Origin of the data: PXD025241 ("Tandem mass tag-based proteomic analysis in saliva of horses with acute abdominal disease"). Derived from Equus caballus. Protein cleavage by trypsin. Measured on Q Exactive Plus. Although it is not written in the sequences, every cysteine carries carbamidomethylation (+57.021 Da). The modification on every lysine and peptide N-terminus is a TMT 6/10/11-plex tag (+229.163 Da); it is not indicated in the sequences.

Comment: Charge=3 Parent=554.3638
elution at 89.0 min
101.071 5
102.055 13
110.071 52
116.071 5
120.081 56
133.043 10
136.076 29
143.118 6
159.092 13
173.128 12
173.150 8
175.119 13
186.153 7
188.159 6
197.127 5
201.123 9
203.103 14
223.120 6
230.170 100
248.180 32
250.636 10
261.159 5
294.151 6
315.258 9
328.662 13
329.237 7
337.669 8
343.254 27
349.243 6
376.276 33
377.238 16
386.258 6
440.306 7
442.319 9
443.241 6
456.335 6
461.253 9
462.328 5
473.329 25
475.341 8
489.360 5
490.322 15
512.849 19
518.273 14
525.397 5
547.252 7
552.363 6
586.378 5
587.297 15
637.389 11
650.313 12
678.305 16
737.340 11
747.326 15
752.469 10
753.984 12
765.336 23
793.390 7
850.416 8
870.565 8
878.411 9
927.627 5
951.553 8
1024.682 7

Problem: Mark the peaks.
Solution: 376.276 y1+ +K | 473.329 y2+ +P | 927.627 y4+ +PK | 1024.682 y5+ +P | 512.849 y5++ | 586.378 y6++ +F | 377.238 b1+ +F | 490.322 b2+ +I | 637.389 b3+ +F | 349.243 a1+ | 462.328 a2+ | 120.081 immonium F | 230.170 whole tag

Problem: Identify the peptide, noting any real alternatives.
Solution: FIFPPKPK (99%)